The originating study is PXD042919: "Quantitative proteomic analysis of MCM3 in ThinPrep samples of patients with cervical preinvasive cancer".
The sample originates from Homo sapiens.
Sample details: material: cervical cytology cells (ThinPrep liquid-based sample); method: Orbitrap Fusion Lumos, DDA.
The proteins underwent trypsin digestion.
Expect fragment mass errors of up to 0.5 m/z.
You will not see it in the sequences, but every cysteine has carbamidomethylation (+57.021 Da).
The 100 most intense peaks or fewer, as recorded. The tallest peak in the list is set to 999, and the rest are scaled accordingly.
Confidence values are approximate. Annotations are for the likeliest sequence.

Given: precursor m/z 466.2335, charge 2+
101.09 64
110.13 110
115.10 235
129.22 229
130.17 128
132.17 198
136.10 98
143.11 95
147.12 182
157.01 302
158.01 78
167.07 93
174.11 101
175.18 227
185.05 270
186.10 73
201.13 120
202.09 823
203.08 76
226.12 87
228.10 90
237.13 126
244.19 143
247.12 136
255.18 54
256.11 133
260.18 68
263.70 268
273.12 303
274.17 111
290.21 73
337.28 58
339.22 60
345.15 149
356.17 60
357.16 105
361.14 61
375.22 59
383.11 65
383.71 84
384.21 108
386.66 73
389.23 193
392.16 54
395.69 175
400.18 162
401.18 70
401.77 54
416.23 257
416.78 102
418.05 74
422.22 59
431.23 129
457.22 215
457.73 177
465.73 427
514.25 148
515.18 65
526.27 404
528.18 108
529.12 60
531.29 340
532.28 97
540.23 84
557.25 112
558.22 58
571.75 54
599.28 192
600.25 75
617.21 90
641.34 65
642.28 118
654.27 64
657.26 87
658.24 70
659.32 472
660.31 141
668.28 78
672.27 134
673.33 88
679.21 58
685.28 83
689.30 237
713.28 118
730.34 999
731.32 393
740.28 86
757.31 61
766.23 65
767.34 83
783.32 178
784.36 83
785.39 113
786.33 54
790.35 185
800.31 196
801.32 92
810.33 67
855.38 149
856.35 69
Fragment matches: y1 +I 132.17 | y2 +D 247.12 | y3 +Q 375.22 | y4 +R 531.29 | y5 +Q 659.32 | y6 +A 730.34 | b2 +SN 202.09 | b3 +A 273.12 | b5 +QR 557.25 | b6 +Q 685.28 | b7 +D 800.31 | y4-NH3 514.25 | y5-H2O 641.34 | y5-NH3 642.28 | b2-NH3 185.05 | b3-H2O 255.18 | b3-NH3 256.11 | b4-H2O 383.11 | b5-NH3 540.23 | b6-NH3 668.28 | b7-NH3 783.32 | a2 174.11 | p-H2O++ 457.22 | y4-NH3 iso1 515.18 | y4 iso1 532.28 | y5 iso1 660.31 | y6 iso1 731.32 | b7-NH3 iso1 784.36 | b7 iso1 801.32
Best hit: SNAQRQDI
Reliability: firm, 99%
Alternatives: none found
Molecular formula: C36H62N14O15; Calculated mass: 930.4519 Da; Precursor mass error: +0.6 ppm; Intensity explained: 42%; Cleavages seen: 6 of 7; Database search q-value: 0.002; Observed mass: 930.452 Da; Stretches of unproven order: S1-N2